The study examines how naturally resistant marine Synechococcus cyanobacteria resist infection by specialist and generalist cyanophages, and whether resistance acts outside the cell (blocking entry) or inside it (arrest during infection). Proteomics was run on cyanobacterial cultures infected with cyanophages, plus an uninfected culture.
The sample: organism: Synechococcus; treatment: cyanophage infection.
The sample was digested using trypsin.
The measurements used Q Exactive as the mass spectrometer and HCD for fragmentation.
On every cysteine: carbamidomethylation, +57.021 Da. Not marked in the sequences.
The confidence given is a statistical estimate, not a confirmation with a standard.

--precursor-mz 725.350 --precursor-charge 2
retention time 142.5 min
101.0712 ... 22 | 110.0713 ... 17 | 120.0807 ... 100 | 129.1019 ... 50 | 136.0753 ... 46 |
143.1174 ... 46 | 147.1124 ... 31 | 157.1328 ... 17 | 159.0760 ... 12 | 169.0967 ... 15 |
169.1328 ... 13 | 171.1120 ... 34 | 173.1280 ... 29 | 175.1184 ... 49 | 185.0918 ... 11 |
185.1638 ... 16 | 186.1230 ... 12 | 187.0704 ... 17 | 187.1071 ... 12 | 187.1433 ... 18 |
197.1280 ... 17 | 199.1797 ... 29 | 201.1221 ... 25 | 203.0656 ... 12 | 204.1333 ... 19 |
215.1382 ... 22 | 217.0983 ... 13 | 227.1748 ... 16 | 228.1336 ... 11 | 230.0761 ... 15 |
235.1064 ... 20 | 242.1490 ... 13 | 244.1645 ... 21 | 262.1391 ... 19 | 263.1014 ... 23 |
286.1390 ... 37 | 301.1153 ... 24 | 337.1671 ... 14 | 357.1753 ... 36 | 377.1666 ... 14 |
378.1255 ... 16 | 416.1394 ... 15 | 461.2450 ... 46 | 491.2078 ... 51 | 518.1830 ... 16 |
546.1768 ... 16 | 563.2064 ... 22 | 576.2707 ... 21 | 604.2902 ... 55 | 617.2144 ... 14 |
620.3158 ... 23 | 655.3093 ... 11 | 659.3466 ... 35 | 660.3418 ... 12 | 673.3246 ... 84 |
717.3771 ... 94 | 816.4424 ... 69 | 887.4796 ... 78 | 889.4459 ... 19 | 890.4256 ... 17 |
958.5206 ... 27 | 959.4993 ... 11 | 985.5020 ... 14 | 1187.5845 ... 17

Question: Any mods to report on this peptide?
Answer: No modification to report.

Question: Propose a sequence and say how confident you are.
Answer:
#1 FDDNAAVIINDDK, highly likely

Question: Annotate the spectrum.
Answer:
147.1124  y1
262.1391  y2
377.1666  y3
491.2078  y4
604.2902  y5
717.3771  y6
816.4424  y7
887.4796  y8
958.5206  y9
1187.5845  y11
263.1014  b2
378.1255  b3
563.2064  b5
129.1019  y1-H2O
546.1768  b5-NH3
617.2144  b6-NH3
235.1064  a2
242.1490  internal-AAV
301.1153  internal-DNA
416.1394  internal-DDNA
120.0807  immonium F

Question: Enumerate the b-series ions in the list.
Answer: b2, b3 and b5.

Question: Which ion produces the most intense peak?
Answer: m/z: 120.0807 | Ion: immonium F | Description: the immonium ion of phenylalanine

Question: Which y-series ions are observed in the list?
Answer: y1, y2, y3, y4, y5, y6, y7, y8, y9 and y11.

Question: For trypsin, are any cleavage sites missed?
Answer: No missed sites.